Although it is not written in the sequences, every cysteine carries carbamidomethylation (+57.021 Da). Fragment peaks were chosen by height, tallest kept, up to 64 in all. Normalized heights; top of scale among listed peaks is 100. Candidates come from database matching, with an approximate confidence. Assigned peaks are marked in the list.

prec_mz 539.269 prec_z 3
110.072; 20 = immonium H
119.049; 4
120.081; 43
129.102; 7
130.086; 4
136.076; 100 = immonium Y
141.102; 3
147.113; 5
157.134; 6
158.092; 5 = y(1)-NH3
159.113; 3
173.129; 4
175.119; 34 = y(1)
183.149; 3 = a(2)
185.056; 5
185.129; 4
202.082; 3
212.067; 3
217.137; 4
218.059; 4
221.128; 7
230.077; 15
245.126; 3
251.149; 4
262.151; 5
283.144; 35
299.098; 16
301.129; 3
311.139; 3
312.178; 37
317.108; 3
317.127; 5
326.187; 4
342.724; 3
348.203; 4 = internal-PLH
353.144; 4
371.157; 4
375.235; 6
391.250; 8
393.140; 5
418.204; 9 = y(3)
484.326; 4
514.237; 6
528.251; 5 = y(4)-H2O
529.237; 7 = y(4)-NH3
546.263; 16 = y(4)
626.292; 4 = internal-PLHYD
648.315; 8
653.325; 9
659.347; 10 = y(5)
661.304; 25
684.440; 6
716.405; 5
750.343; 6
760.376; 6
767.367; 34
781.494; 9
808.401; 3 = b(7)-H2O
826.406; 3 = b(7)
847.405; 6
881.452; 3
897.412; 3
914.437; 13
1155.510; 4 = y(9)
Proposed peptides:
1) LPLHYDSMLQQDR (confident)
Modifications: none; Calculated monoisotopic mass: 1614.7824 Da; Share of listed intensity explained: 36%; Observed mass: 1614.785 Da; Residues the ladder does not order: L1-H4, Y5-S7, Q11-D12

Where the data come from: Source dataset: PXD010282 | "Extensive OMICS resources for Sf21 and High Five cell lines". Species in the dataset: Spodoptera frugiperda and Trichoplusia ni. The sample: strain: Sf21; material: cells; extract: tryptic peptides, high pH reversed-phase prefractionated; method: MaxQuant Andromeda peak list, HCD FTMS. Digestion of the proteins employed trypsin. Multiply charged fragments may be listed at their singly charged m/z, since the data were charge-deconvoluted.